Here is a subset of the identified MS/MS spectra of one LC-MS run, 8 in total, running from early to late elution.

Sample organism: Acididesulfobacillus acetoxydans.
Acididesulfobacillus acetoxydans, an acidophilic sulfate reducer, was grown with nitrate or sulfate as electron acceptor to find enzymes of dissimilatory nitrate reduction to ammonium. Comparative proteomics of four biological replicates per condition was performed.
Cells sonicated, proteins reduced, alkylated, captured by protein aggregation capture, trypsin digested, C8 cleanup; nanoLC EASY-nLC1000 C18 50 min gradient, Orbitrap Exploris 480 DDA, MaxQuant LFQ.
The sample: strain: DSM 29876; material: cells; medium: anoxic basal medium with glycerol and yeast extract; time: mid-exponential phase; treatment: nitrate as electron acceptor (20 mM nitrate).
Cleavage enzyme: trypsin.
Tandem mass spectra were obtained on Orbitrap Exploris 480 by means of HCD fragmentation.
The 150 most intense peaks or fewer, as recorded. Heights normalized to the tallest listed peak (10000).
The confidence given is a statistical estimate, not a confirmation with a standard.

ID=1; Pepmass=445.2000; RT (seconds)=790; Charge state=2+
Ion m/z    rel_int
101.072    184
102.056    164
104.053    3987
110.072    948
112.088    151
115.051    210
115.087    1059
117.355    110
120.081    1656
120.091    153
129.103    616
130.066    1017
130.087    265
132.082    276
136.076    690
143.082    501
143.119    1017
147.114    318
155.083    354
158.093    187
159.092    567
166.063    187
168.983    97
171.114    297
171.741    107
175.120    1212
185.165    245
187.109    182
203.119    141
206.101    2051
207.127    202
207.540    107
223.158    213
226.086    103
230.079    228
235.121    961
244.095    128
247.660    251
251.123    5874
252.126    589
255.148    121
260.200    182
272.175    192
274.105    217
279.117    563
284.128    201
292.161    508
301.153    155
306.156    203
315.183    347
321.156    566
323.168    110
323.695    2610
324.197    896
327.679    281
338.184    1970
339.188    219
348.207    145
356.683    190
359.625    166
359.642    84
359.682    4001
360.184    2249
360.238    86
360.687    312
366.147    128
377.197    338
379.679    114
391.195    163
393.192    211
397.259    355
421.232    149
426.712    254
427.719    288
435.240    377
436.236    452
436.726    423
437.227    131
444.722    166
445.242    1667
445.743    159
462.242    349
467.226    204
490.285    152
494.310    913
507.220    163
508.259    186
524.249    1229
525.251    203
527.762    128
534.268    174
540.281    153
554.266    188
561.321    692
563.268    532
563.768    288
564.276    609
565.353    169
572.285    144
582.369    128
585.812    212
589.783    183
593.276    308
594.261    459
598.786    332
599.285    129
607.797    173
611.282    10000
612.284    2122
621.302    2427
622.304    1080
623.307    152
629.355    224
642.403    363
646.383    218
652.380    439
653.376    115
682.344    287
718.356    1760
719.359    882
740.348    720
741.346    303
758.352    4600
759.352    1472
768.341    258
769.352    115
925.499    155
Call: MFSGEYR
Reliability: 99%
Fragment annotation:
| m/z | ion |
|---|---|
| 611.282 | y5 |
| 251.123 | a2 |
| 758.352 | y6 |
| 104.053 | imm(M) |
| 612.284 | y5 isotope |
| 338.184 | y2 |
| 120.081 | imm(F) |
| 759.352 | y6 isotope |
| 524.249 | y4 |
| 175.120 | y1 |
| 136.076 | imm(Y) |
| 252.126 | a2 isotope |
| 321.156 | y2-NH3 |
| 279.117 | b2 |
| 593.276 | y5-H2O |
| 339.188 | y2 isotope |
| 274.105 | SGE internal |
| 467.226 | y3 |
| 525.251 | y4 isotope |
| 158.093 | y1-NH3 |
| 102.056 | imm(E) |
| 507.220 | y4-NH3 |
| 112.088 | imm(R-NH3) |
| 366.147 | b3 |
| 379.679 | y6++ |
Probable co-eluting peptide: AAGYRPHTSWSAPHIK (4+, m/z 445.49): b2 143.082, y1 147.114, y2 260.200, y3 397.259, y4 494.310, y6 652.380, y8 925.499

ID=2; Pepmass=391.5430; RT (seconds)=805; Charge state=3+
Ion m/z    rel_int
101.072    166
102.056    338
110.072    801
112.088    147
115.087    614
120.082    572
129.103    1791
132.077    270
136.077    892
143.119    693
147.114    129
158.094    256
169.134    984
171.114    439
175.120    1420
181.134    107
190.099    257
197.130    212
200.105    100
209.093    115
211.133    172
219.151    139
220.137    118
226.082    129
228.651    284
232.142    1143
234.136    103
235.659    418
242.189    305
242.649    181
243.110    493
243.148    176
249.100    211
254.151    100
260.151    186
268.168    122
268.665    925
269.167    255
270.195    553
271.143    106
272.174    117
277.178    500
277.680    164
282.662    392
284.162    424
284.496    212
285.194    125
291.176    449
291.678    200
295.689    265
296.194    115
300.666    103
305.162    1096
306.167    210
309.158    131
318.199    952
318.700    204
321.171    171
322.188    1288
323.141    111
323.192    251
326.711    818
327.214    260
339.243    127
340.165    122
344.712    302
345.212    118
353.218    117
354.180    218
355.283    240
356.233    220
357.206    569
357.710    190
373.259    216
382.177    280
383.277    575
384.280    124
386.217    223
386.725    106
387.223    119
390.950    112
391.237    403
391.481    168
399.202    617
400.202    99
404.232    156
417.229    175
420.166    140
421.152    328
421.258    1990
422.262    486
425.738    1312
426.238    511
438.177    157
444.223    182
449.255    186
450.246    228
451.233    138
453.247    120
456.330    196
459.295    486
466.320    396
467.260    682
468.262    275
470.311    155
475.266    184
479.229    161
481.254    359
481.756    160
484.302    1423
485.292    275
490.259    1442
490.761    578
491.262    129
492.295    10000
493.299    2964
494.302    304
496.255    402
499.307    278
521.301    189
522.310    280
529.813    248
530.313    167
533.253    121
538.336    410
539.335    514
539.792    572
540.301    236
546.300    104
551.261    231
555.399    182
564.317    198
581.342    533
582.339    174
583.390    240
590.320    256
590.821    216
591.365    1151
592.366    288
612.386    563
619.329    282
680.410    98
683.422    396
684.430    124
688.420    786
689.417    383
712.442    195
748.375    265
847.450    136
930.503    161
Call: QHGDLYAQLK
Reliability: 90%
Fragment annotation:
| m/z | ion |
|---|---|
| 129.103 | y1-H2O |
| 425.738 | y7++ |
| 136.077 | imm(Y) |
| 110.072 | imm(H) |
| 426.238 | y7++ isotope |
| 459.295 | y4 |
| 284.162 | y7+++ |
| 421.152 | b4-NH3 |
| 242.189 | y2-H2O |
| 551.261 | b5 |
| 284.496 | y7+++ isotope |
| 249.100 | b2-NH3 |
| 417.229 | y7-NH3++ |
| 101.072 | a1 |
| 438.177 | b4 |
| 420.166 | b4-H2O |
| 147.114 | y1 |
| 533.253 | b5-H2O |

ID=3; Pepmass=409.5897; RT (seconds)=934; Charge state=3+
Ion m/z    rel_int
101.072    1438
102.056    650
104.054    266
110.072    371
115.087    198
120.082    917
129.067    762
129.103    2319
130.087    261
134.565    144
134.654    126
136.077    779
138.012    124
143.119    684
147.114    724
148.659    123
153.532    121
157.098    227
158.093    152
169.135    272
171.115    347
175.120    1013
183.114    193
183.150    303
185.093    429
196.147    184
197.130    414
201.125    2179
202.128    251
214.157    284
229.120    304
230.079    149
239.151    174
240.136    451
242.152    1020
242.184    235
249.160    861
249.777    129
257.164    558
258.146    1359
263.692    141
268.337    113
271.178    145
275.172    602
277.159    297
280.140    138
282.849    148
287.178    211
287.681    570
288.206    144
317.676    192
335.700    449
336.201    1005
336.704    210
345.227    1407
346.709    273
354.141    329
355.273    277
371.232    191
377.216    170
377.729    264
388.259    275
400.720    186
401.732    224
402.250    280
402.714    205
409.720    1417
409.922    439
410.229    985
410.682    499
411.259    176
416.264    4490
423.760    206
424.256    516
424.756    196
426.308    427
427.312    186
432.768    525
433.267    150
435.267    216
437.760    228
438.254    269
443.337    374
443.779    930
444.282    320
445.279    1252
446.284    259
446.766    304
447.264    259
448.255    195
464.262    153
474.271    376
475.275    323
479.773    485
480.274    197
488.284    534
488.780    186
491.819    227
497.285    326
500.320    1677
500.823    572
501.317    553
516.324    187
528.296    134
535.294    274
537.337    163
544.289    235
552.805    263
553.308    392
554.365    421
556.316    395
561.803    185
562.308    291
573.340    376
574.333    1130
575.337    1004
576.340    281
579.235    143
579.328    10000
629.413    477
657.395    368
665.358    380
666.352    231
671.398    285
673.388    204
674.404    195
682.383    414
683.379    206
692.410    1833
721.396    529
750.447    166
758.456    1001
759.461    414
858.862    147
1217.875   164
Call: KLIAQVEGLQK
Reliability: 90%
Fragment annotation:
| m/z | ion |
|---|---|
| 129.103 | y1-H2O |
| 101.072 | imm(Q) |
| 258.146 | y2-NH3 |
| 445.279 | y4 |
| 147.114 | y1 |
| 102.056 | imm(E) |
| 275.172 | y2 |
| 426.308 | b4 |
| 554.365 | b5 |
| 556.316 | y5-H2O |
| 355.273 | b3 |
| 388.259 | y3 |
| 169.135 | b3-H2O++ |
| 130.087 | y1-NH3 |
| 446.284 | y4 isotope |
| 242.184 | b2 |
| 673.388 | y6 |
| 371.232 | y3-NH3 |
| 427.312 | b4 isotope |
| 537.337 | b5-NH3 |

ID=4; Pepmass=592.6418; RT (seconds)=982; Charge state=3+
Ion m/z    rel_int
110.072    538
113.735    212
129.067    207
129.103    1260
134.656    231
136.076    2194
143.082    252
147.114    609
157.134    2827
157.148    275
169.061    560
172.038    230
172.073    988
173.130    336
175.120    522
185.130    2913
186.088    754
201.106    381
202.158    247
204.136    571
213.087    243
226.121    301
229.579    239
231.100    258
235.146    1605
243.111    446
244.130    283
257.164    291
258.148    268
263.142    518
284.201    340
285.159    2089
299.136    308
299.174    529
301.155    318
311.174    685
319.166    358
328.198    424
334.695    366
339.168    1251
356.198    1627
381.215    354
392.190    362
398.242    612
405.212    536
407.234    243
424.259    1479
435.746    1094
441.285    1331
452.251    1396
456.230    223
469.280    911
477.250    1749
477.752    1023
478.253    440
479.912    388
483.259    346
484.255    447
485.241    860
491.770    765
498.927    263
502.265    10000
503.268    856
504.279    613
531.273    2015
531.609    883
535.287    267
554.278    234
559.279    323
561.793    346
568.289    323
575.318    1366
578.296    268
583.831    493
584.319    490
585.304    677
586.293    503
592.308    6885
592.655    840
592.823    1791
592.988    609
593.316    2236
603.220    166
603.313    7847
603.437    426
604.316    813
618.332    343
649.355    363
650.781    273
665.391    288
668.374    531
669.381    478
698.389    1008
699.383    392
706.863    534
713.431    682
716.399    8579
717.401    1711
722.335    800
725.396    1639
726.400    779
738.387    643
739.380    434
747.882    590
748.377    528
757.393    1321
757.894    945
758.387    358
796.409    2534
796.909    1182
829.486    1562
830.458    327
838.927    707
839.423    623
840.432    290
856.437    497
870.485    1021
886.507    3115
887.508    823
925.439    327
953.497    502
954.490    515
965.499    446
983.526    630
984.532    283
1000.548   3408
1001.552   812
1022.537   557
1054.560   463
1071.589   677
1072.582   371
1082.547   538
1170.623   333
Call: VYTDKFGNLYAGKDGK
Reliability: 90%
Fragment annotation:
| m/z | ion |
|---|---|
| 136.076 | imm(Y) |
| 235.146 | a2 |
| 575.318 | y6 |
| 757.393 | y14++ |
| 129.103 | y1-H2O |
| 757.894 | y14++ isotope |
| 838.927 | y15++ |
| 585.304 | y11++ |
| 738.387 | y7 |
| 839.423 | y15++ isotope |
| 504.279 | y5 |
| 147.114 | y1 |
| 204.136 | y2 |
| 1022.537 | y10 |
| 706.863 | y13++ |
| 263.142 | b2 |
| 965.499 | y9 |
| 649.355 | y12++ |
| 319.166 | y3 |
| 483.259 | y9++ |
| 925.439 | b8 |
| 301.155 | y3-H2O |
| 244.130 | y5-NH3++ |
Probable co-eluting peptide: LANGLLTPSNGK (2+, m/z 592.84): b2 185.130, b3 299.174, b4 356.198, y4 405.212, b5 469.280, y5 502.265, y6 603.313, y7 716.399, y8 829.486, y9 886.507, y10 1000.548, y11 1071.589

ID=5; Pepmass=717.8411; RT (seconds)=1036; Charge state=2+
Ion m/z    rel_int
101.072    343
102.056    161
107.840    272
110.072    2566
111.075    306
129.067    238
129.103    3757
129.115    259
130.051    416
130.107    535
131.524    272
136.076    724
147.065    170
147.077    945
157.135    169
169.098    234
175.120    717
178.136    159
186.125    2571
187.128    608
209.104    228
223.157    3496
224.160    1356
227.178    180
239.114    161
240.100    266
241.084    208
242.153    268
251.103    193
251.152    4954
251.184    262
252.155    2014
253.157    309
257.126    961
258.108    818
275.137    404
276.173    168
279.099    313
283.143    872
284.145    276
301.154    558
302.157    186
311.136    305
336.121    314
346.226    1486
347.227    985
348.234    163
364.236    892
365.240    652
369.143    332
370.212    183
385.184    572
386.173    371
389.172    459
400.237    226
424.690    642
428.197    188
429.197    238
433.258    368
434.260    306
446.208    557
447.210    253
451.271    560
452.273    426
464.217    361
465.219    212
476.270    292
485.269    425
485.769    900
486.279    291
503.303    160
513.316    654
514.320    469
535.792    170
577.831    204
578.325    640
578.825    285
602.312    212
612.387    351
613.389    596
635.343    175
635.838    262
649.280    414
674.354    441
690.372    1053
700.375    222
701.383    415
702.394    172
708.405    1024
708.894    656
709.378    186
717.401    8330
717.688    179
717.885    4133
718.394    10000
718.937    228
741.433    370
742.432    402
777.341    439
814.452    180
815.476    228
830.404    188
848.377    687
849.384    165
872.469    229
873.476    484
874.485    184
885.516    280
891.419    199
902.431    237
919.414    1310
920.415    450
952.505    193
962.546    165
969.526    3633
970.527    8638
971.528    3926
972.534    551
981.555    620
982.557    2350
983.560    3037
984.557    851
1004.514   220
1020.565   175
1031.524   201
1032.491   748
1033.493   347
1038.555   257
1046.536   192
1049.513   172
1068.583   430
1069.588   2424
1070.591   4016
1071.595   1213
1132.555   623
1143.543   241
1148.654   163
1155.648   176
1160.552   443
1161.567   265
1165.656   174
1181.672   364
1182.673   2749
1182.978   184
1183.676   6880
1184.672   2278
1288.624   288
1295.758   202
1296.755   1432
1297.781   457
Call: HAYNYQAALQQQ
Reliability: 90%
Fragment annotation:
| m/z | ion |
|---|---|
| 110.072 | imm(H) |
| 919.414 | b8 |
| 257.126 | y2-H2O |
| 147.077 | y1 |
| 258.108 | y2-NH3 |
| 1032.491 | b9 |
| 136.076 | imm(Y) |
| 848.377 | b7 |
| 424.690 | b7++ |
| 1132.555 | a10 |
| 385.184 | y3-H2O |
| 389.172 | b6++ |
| 920.415 | b8 isotope |
| 1160.552 | b10 |
| 777.341 | b6 |
| 130.051 | y1-NH3 |
| 649.280 | b5 |
| 275.137 | y2 |
| 386.173 | y3-NH3 |
| 1033.493 | b9 isotope |
| 101.072 | imm(Q) |
| 111.075 | imm(H) isotope |
| 1288.624 | b11 |
| 1143.543 | b10-NH3 |
| 129.067 | y1-H2O |
| 209.104 | b2 |
| 891.419 | a8 |
| 849.384 | b7 isotope |
Probable co-eluting peptide: YDGKPMEVGPLAR (2+, m/z 716.87): y1 175.120, b2 279.099, b3 336.121, b4 464.217, y5 513.316, y6 612.387, y7 741.433, y8 872.469, y9 969.526

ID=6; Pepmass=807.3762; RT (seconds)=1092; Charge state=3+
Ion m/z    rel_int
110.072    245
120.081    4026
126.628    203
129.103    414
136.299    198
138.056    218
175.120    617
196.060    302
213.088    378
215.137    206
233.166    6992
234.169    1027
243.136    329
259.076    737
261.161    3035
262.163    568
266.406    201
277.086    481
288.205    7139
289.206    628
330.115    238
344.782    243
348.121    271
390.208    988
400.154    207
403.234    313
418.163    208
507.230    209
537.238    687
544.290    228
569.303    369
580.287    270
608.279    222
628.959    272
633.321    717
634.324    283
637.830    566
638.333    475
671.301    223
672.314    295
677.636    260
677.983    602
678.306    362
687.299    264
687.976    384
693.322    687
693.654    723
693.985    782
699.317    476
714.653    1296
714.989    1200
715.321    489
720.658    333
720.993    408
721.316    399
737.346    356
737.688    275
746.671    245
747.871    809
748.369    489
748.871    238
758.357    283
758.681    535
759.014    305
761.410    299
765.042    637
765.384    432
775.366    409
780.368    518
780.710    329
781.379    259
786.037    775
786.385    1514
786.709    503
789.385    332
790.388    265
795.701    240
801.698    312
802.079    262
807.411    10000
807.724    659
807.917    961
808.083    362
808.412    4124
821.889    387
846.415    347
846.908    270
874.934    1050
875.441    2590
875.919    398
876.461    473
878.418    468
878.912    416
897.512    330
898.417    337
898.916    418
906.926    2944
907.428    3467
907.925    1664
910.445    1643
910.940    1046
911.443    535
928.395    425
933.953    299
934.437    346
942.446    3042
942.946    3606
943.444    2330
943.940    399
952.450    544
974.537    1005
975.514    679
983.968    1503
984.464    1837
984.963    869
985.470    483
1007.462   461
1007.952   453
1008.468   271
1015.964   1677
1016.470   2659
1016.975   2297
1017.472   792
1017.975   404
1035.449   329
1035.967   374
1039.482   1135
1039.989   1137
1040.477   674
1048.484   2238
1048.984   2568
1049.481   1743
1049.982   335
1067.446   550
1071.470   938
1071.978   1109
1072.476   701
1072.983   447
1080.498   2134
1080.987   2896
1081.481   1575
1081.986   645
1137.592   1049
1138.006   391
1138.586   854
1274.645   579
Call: FLEM[+15.9949]AGNM[+15.9949]GYHYVNKTEDIR
Reliability: 99%
Fragment annotation:
| m/z | ion |
|---|---|
| 288.205 | y2 |
| 233.166 | a2 |
| 120.081 | imm(F) |
| 942.946 | y16++ isotope |
| 907.428 | y15++ isotope |
| 942.446 | y16++ |
| 261.161 | b2 |
| 906.926 | y15++ |
| 1016.470 | y17++ isotope |
| 1048.984 | y18-CH4SO++ isotope |
| 943.444 | y16++ 2nd isotope |
| 1016.975 | y17++ 2nd isotope |
| 1048.484 | y18-CH4SO++ |
| 1080.498 | y18++ |
| 984.464 | y17-CH4SO++ isotope |
| 1049.481 | y18-CH4SO++ 2nd isotope |
| 1015.964 | y17++ |
| 907.925 | y15++ 2nd isotope |
| 910.445 | y16-CH4SO++ |
| 983.968 | y17-CH4SO++ |
| 1071.978 | y18-H2O++ isotope |
| 1137.592 | y9 |
| 910.940 | y16-CH4SO++ isotope |
| 234.169 | a2 isotope |
| 974.537 | y8 |
| 390.208 | b3 |
| 1071.470 | y18-H2O++ |
| 984.963 | y17-CH4SO++ 2nd isotope |
| 1138.586 | y9 isotope |
| 747.871 | y12++ |
| 1017.472 | y17++ 3rd isotope |
| 259.076 | EM[+15.9949]-H2O internal |
| 633.321 | y5 |
| 1072.476 | y18-H2O++ 2nd isotope |
| 537.238 | b4 |
| 289.206 | y2 isotope |
| 175.120 | y1 |
| 1274.645 | y10 |
| 262.163 | b2 isotope |
| 637.830 | y10++ |
| 911.443 | y16-CH4SO++ 2nd isotope |
| 748.369 | y12++ isotope |
| 985.470 | y17-CH4SO++ 3rd isotope |
| 277.086 | EM[+15.9949] internal |
| 638.333 | y10++ isotope |
| 878.418 | y14++ |
| 1007.462 | y17-NH3++ |
| 1072.983 | y18-H2O++ 3rd isotope |
| 898.916 | y15-NH3++ isotope |
| 878.912 | y14++ isotope |
| 720.993 | y18+++ isotope |
| 943.940 | y16++ 3rd isotope |
| 569.303 | y9++ |
| 846.415 | y14-CH4SO++ |
| 898.417 | y15-NH3++ |
| 1049.982 | y18-CH4SO++ 3rd isotope |
| 720.658 | y18+++ |
| 243.136 | LE internal |
| 403.234 | y3 |
| 801.698 | p-NH3+++ |
| 761.410 | y6 |
| 634.324 | y5 isotope |
| 758.357 | y19+++ |
| 580.287 | a5 |
| 110.072 | imm(H) |
| 748.871 | y12++ 2nd isotope |
| 608.279 | b5 |

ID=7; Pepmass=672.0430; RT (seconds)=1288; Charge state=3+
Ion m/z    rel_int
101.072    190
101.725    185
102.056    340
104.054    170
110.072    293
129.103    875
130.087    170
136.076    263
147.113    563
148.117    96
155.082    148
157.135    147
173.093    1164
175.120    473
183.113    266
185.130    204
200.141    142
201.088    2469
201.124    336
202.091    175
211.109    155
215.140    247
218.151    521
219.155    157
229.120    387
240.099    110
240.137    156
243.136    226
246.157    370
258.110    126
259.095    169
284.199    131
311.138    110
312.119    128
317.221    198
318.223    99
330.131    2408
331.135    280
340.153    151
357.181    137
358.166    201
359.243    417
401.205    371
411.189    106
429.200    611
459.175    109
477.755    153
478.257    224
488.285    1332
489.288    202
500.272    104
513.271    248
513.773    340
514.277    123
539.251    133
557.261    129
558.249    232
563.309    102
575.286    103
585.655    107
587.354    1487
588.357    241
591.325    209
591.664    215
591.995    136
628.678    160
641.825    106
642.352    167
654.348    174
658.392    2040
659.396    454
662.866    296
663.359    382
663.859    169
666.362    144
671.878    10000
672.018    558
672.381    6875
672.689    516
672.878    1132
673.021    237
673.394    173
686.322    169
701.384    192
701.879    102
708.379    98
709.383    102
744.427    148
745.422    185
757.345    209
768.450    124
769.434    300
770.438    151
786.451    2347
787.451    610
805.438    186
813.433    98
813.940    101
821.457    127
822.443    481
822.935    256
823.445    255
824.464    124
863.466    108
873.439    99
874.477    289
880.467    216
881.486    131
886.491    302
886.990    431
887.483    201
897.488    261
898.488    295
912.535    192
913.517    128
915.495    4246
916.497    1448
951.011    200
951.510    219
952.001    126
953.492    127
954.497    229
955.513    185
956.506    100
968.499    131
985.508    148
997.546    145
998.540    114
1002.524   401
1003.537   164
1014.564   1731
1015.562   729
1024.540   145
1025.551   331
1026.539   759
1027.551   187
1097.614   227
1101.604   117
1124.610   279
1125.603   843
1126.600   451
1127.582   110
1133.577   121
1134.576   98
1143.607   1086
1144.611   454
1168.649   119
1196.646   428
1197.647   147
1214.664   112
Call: IEKEIAQTVQEEARLEK
Reliability: 90%
Fragment annotation:
| m/z | ion |
|---|---|
| 129.103 | y1-H2O |
| 147.113 | y1 |
| 822.443 | y14++ |
| 886.990 | y15++ isotope |
| 1002.524 | y8 |
| 102.056 | imm(E) |
| 886.491 | y15++ |
| 874.477 | y7 |
| 215.140 | a2 |
| 243.136 | b2 |
| 951.510 | y16++ isotope |
| 591.664 | y15+++ isotope |
| 591.325 | y15+++ |
| 951.011 | y16++ |
| 701.384 | y12++ |
| 101.072 | imm(Q) |
| 745.422 | y6 |
| 130.087 | y1-NH3 |
| 985.508 | y8-NH3 |
| 666.362 | p-NH3+++ |
| 591.995 | y15+++ 2nd isotope |
| 913.517 | b8 |
| 1101.604 | y9 |
| 500.272 | b4 |
| 813.940 | b14++ isotope |
| 813.433 | b14++ |
| 148.117 | y1 isotope |
Probable co-eluting peptide: AEEVEQAVELAR (2+, m/z 672.35): y1 175.120, b2 201.088, y2 246.157, b3 330.131, y3 359.243, b4 429.200, y4 488.285, b5 558.249, y5 587.354, y6 658.392, b7 757.345, y7 786.451, y8 915.495, y9 1014.564, y10 1143.607

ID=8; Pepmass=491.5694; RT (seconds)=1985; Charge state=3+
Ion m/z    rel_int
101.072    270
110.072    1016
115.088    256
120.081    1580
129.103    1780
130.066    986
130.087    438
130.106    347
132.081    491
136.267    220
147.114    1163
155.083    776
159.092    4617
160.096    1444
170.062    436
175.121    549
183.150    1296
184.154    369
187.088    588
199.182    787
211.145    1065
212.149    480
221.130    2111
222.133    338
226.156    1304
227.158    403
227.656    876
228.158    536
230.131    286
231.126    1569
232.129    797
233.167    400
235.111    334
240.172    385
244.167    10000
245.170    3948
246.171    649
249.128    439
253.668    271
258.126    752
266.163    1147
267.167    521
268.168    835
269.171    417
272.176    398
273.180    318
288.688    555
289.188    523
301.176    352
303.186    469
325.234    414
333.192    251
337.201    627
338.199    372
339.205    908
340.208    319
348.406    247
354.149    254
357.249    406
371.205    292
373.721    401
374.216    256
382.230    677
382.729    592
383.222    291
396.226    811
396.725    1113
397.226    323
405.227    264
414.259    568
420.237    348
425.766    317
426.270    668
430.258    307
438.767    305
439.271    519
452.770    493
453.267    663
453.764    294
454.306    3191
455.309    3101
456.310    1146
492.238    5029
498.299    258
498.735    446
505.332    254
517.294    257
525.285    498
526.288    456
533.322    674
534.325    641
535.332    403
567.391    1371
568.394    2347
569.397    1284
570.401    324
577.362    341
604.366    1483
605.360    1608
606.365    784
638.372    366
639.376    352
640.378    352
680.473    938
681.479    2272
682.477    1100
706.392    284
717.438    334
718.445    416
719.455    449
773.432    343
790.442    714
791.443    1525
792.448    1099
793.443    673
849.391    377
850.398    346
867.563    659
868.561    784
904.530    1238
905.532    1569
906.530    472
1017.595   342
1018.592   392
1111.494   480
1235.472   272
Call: TFLDFSEHYWK
Reliability: 98%
Fragment annotation:
| m/z | ion |
|---|---|
| 159.092 | imm(W) |
| 221.130 | a2 |
| 129.103 | y1-H2O |
| 120.081 | imm(F) |
| 160.096 | imm(W) isotope |
| 147.114 | y1 |
| 110.072 | imm(H) |
| 1111.494 | y8 |
| 498.735 | y7++ |
| 249.128 | b2 |
| 130.087 | y1-NH3 |
| 849.391 | y6 |
| 130.106 | y1-H2O isotope |
| 850.398 | y6 isotope |
| 222.133 | a2 isotope |
| 333.192 | y2 |
Probable co-eluting peptide: KHPGIAWLLPIPK (3+, m/z 490.64): y2 244.167, b2 266.163, y3 357.249, b4 420.237, y4 454.306, b5 533.322, y5 567.391, y6 680.473, b7 790.442